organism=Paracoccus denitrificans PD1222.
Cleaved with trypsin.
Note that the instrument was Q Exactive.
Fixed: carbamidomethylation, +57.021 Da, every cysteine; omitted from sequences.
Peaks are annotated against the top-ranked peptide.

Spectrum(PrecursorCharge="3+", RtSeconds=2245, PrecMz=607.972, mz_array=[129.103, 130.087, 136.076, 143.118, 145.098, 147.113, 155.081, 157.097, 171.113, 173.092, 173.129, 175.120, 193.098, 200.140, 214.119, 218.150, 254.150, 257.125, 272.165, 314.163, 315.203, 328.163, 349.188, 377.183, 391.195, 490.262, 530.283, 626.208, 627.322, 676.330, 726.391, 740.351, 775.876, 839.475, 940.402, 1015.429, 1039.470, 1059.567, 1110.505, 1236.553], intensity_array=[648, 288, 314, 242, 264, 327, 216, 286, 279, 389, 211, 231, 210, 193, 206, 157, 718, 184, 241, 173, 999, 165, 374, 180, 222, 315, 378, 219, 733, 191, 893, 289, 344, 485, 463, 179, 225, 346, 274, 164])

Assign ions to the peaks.
  147.113 y1 +K
  218.150 y2 +A
  315.203 y3 +P
  940.402 y8
  1039.470 y9 +V
  1110.505 y10 +A
  676.330 y13++ +GAL
  775.876 y16++ +AGA
  173.092 b2 +AT
  129.103 y1-H2O
  130.087 y1-NH3
  200.140 y2-H2O
  155.081 b2-H2O
  254.150 b3-H2O
  145.098 a2
  143.118 internal VA-CO
  171.113 internal VA
  257.125 internal AGAG

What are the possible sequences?
ATVAGAGALAVHEDEDPAK, confident
Another precursor seems to contribute: GVGYIVHVSER/2 at m/z 608.33, with b2 157.097, y1 175.120, b3 214.119, b4 377.183, y3 391.195, y4 490.262, y5 627.322, b7 726.391, y7 839.475, y9 1059.567